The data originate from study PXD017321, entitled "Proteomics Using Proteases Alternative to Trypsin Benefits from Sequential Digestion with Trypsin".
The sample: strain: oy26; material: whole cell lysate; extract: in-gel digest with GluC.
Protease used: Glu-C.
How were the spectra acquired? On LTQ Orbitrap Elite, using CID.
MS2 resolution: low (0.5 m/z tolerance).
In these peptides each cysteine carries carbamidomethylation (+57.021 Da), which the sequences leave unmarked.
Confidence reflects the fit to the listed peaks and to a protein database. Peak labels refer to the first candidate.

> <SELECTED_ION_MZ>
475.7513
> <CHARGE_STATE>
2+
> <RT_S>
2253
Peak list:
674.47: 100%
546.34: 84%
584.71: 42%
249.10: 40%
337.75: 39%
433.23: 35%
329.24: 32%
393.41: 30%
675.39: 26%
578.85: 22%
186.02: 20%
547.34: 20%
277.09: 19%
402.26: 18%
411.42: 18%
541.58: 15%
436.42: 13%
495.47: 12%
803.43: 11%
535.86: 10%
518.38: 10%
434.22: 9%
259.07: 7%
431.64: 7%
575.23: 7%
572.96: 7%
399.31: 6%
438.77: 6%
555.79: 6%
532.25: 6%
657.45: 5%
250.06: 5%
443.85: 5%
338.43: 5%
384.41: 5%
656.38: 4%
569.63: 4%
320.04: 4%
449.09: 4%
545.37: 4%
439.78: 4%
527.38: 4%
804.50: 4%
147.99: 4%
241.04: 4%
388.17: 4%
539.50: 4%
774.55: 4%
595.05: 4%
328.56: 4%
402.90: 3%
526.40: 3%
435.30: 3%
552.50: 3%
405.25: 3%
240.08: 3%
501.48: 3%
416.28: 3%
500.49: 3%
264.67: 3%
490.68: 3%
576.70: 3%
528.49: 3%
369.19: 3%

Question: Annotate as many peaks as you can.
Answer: 674.47 y5 or b5 | 546.34 y4 | 249.10 a2 | 337.75 y5(2+) or b5(2+) | 433.23 y3 | 393.41 y6-H2O(2+) or b6-H2O(2+) | 547.34 y4 iso1 | 277.09 y2 or b2 | 402.26 y6(2+) or b6(2+) | 803.43 y6 or b6 | 518.38 b4 | 434.22 y3 iso1 | 147.99 y1 | 388.17 b3-NH3 | 405.25 b3 | 416.28 y3-NH3

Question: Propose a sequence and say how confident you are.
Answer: FEKIREE (prob. 98%)

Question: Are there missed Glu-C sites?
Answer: 2, C-terminal to E2 and E6.

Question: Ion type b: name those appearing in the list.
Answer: b3 and b4.